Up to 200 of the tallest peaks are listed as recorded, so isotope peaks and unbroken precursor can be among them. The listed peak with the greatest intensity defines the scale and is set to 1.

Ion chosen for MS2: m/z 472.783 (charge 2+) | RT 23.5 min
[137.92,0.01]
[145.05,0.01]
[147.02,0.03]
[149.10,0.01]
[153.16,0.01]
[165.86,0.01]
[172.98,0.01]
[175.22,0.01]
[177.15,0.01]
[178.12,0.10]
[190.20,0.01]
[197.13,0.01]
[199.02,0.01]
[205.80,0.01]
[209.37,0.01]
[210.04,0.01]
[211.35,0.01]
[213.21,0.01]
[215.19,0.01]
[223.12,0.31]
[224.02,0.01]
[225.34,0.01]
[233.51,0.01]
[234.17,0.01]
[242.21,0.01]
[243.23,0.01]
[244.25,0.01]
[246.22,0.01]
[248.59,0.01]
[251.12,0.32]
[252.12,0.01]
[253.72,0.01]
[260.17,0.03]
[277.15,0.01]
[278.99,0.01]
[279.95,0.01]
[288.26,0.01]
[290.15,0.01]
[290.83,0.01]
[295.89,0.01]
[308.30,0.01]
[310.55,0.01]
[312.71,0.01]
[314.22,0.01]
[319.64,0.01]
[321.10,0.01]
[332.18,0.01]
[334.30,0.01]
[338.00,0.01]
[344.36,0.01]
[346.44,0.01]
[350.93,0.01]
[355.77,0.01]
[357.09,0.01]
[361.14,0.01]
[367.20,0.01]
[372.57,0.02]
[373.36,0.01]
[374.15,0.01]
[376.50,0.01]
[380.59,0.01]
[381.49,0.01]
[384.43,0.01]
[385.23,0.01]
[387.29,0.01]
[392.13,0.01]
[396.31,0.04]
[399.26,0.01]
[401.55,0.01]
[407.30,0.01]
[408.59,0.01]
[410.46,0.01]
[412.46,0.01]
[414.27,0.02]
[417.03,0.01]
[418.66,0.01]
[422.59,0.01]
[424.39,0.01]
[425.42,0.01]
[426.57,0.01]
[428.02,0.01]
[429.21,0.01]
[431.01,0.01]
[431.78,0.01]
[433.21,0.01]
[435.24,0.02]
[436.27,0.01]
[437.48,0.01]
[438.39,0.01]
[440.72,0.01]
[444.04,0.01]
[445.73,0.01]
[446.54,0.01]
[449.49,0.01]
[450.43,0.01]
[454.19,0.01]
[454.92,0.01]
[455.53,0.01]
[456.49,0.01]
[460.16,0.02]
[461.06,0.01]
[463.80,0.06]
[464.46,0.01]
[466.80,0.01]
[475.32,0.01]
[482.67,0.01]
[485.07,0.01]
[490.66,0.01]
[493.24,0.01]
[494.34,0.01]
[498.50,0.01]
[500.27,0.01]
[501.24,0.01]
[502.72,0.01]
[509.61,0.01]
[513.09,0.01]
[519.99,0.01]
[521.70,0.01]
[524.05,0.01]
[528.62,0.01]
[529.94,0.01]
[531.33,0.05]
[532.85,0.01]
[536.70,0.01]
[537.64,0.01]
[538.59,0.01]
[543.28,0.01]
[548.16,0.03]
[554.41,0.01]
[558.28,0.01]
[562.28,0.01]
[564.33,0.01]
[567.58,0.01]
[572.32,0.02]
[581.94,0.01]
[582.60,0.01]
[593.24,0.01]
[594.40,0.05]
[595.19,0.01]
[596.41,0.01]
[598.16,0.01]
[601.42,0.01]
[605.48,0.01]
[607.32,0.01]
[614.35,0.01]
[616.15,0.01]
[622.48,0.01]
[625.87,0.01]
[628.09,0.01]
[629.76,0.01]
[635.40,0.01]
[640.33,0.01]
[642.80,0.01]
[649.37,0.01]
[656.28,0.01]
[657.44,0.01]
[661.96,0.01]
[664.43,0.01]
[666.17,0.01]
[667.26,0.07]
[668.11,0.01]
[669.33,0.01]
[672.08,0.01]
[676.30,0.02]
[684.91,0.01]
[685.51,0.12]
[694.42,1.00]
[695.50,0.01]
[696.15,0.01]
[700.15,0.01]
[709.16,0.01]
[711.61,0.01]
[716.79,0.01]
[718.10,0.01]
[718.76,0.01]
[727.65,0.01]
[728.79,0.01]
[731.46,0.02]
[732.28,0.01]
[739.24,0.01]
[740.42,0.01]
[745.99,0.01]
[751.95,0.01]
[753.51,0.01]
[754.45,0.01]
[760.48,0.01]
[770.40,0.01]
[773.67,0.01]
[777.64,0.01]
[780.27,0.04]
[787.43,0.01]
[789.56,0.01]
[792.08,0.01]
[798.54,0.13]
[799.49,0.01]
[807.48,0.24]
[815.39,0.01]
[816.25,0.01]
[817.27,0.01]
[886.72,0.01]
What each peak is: 147.02 y1 +K, 260.17 y2 +L, 531.33 y5 +ASL, 694.42 y6 +Y, 807.48 y7 +I, 251.12 b2 +HI, 572.32 b5 +YAS, 685.51 b6 +L, 798.54 b7 +L, 178.12 y3-H2O²⁺, 396.31 b3-H2O, 667.26 b6-H2O, 780.27 b7-H2O, 223.12 a2, 463.80 p-H2O²⁺, 668.11 b6-H2O iso1, 695.50 y6 iso1, 799.49 b7 iso1
Proposed sequence: HIYASLLK (99%)
Modified residues: none | Molecular formula: C45H73N11O11 | Monoisotopic mass: 943.5491 Da | Share of listed intensity explained: 75% | Precursor neutral mass: 943.551 Da | Residues whose order the peaks leave open: A4-S5

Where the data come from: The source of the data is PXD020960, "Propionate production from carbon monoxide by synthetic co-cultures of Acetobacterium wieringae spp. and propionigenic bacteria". The study covers Acetobacterium wieringae and Anaerotignum neopropionicum DSM 3847. Sample conditions: strain: Acetobacterium wieringae strain JM + Anaerotignum neopropionicum DSM 3847; material: cell pellet; treatment: carbon monoxide with 20 mM acetate; medium: basal medium with 1 mM formate, 0.1 g/L yeast extract, 20 mM acetate, CO/N2/CO2 (50:30:20) headspace; time: day 15; extract: SDS lysate, in-gel trypsin digest; fraction: gel slice 2. Protease used: trypsin. Instrument: LTQ Orbitrap (fragmentation by CID). Expect fragment mass errors of up to 0.5 m/z.